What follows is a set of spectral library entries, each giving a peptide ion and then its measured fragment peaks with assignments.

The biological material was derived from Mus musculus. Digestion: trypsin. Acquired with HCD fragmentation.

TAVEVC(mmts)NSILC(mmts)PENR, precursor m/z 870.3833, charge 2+
145.10 : 80 <a2>
161.34 : 49
167.08 : 52
170.86 : 51
171.11 : 85 <int AV>
173.09 : 272 <b2>
173.13 : 66 <int SI-CO>
173.61 : 47
175.12 : 114 <y1>
178.22 : 353
178.23 : 305
185.09 : 57
195.11 : 51
197.13 : 64
201.12 : 239 <int SI>
212.08 : 53
212.10 : 53
212.65 : 59
227.14 : 62
229.12 : 232 <int VE>
235.12 : 65
261.16 : 60
266.11 : 59
272.16 : 90 <b3>
289.16 : 109 <y2>
317.74 : 61
332.76 : 57
383.19 : 87 <b4-H2O>
401.20 : 329 <b4>
405.18 : 67
491.17 : 58
498.23 : 62 <y4-NH3>
508.57 : 67
515.26 : 485 <y4>
519.04 : 58
571.02 : 65
664.26 : 402 <y5>
680.29 : 75
777.33 : 466 <y6>
883.46 : 66
890.42 : 247 <y7>
977.46 : 208 <y8>
1091.50 : 236 <y9>
1212.70 : 77
1223.48 : 80 <y10-NH3>
1240.49 : 999 <y10>
1339.56 : 415 <y11>
1468.60 : 239 <y12>
P(correct): 99%

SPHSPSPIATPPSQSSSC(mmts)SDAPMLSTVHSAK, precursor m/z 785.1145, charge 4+
147.11 : 84 <y1>
153.10 : 43
178.23 : 85
183.15 : 70
201.11 : 98 <int PM-CO>
225.10 : 137 <int HS>
229.10 : 147 <int PM>
235.12 : 58 <int PH>
260.20 : 54
282.14 : 48 <int PSP>
295.14 : 44
304.14 : 45 <b3-H2O>
305.18 : 143 <y3>
322.15 : 72 <b3>
336.66 : 122 <b7-H2O^2+>
342.18 : 44 <int PML>
345.66 : 312 <b7^2+>
381.18 : 61
388.21 : 100
391.17 : 47 <b4-H2O>
402.21 : 114 <b8^2+>
409.18 : 197 <b4>
410.21 : 101 <int PPSQ>
423.73 : 89
428.72 : 56 <b9-H2O^2+>
437.72 : 127 <b9^2+>
442.24 : 247 <y4>
474.25 : 62
479.24 : 134 <b10-H2O^2+>
488.25 : 46 <b10^2+>
488.75 : 71
497.24 : 63 <int PPSQS>
511.68 : 61
526.78 : 84 <y10-H2O^2+>
527.77 : 65 <b11-H2O^2+>
535.79 : 696 <y10^2+>
541.31 : 104 <y5>
547.20 : 123
549.30 : 60
571.30 : 104 <y11^2+>
575.25 : 80 <b6-H2O>
584.27 : 55 <int PPSQSS>
593.27 : 152 <b6>
595.73 : 120
613.36 : 154
619.32 : 53
642.36 : 170 <y6>
671.30 : 93
690.36 : 50
715.65 : 45
721.44 : 59
721.66 : 301 <y21^3+>
729.39 : 587 <y7>
754.39 : 45
765.35 : 43
773.39 : 184
775.40 : 68
791.41 : 96
803.40 : 145 <b8>
842.47 : 461 <y8>
856.43 : 42 <b9-H2O>
874.44 : 282 <b9>
877.38 : 55 <y17^2+>
907.32 : 55
925.30 : 52
930.39 : 50
931.47 : 112
932.90 : 50 <b19-NH3^2+>
939.47 : 68
947.50 : 56 <a10>
957.48 : 509 <b10-H2O>
973.41 : 42
973.51 : 287 <y9>
975.49 : 743 <b10>
984.93 : 58 <y19^2+>
989.92 : 43 <b20-H2O^2+>
991.61 : 42
996.34 : 43
1004.34 : 59
1008.92 : 42
1022.35 : 528
1024.35 : 85
1024.94 : 77 <y20-NH3^2+>
1033.45 : 410 <y20^2+>
1052.56 : 42 <y10-H2O>
1065.40 : 46
1070.57 : 999 <y10>
1072.98 : 88 <y21-H2O^2+>
1075.38 : 91
1081.98 : 962 <y21^2+>
1093.39 : 521
1133.00 : 55
1141.60 : 188 <y11>
1256.64 : 60 <b13>
1321.48 : 80
1343.66 : 82 <y13>
1423.63 : 43
1579.70 : 59 <y15>
1666.72 : 43 <y16>
1753.75 : 47 <y17>
P(correct): 99%

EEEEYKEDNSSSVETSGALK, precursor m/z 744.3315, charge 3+
147.11 : 157 <y1>
157.06 : 59
159.11 : 73
167.08 : 27
175.12 : 29
178.22 : 126
195.08 : 55
202.08 : 29
213.09 : 178
226.08 : 76
226.12 : 46
227.07 : 93
229.12 : 27
231.10 : 200 <a2>
234.14 : 58
241.08 : 259 <b2-H2O>
242.19 : 55 <y2-H2O>
244.09 : 711
244.17 : 65
246.18 : 132
259.09 : 247 <b2>
260.20 : 108 <y2>
288.20 : 62
292.17 : 46
299.06 : 49
299.14 : 47
301.11 : 28
310.10 : 56
328.11 : 68
342.13 : 59
345.14 : 232
345.25 : 75
352.11 : 28
370.12 : 106 <b3-H2O>
372.22 : 121
374.24 : 53
388.14 : 55 <b3>
388.26 : 66 <y4>
475.29 : 111 <y5>
481.16 : 29
499.17 : 127 <b4-H2O>
500.24 : 50
571.79 : 68
572.29 : 395
572.37 : 34
576.34 : 304 <y6>
609.24 : 57
613.81 : 83
614.31 : 140
618.24 : 30 <b10-H2O^2+>
618.74 : 80
622.31 : 58
622.81 : 166
635.24 : 28
644.75 : 30
662.23 : 49 <b5-H2O>
687.36 : 87 <y7-H2O>
705.38 : 614 <y7>
717.68 : 50
723.69 : 29
727.40 : 215
735.35 : 67
735.85 : 82
738.68 : 65
739.01 : 147
776.88 : 62
799.33 : 50
802.45 : 43
804.45 : 241 <y8>
846.41 : 51
858.41 : 92
874.38 : 286
891.48 : 363 <y9>
897.40 : 30
898.40 : 76
920.38 : 29
921.51 : 29
930.49 : 46
931.50 : 73
974.45 : 72
978.52 : 159
981.45 : 61
987.46 : 251
997.47 : 61
1015.49 : 28
1034.40 : 70 <b8-H2O>
1035.40 : 78 <b8-H2O iso1>
1046.52 : 73
1065.55 : 54 <y11>
1086.54 : 53
1117.62 : 27
1142.57 : 253
1143.57 : 999
1148.44 : 57 <b9-H2O>
1149.44 : 96
1244.62 : 197
1271.62 : 125
1392.54 : 52
1410.53 : 27
1423.66 : 46 <y14>
P(correct): 99%